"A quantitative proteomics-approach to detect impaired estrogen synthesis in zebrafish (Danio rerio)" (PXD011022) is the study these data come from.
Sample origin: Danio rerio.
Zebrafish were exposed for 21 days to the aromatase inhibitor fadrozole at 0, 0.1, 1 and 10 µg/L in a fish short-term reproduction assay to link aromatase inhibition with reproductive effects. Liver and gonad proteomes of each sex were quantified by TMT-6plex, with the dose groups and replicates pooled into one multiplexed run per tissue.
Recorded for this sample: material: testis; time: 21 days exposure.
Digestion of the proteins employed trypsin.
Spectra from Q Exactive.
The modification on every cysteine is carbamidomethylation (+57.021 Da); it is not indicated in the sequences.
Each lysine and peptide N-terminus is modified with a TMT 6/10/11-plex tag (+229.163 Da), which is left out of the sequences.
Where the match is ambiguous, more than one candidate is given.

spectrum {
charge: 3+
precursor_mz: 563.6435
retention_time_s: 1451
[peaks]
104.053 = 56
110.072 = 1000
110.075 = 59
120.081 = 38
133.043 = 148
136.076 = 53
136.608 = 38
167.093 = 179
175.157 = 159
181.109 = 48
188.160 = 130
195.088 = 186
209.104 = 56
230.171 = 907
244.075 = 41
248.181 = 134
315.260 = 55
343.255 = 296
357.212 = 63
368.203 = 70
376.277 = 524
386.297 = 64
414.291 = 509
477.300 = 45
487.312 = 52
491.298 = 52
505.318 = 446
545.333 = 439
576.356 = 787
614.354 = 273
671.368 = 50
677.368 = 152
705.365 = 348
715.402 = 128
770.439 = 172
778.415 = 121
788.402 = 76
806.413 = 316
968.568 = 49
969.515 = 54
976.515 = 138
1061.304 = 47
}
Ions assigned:
376.277	y1 +K
505.318	y2 +E
576.356	y3 +A
357.212	y4²⁺ +H
770.439	y5 +G
343.255	b1 +L
414.291	b2 +A
545.333	b3 +M
705.365	b4 +C
806.413	b5 +T
976.515	b7 +IG
487.312	y2-H2O
788.402	b5-H2O
315.260	a1
386.297	a2
677.368	a4
778.415	a5
167.093	int(GH-CO)
181.109	int(HA-CO)
195.088	int(GH)
209.104	int(HA)
104.053	immonium M
110.072	immonium H
133.043	immonium C(cam)
230.171	intact tag
Assignment: LAMCTIGHAEK - almost certain
Formula: C67[13C]8H127N17[15N]2O20S2 | Calculated mass: 1687.9155 Da | Precursor error: -4.1 ppm | Bond coverage: 10 of 10 | Source protein: Serotransferrin (tfa, B8JL43) | Taxon: Danio rerio | Observed mass: 1687.909 Da | Order taken from the database: none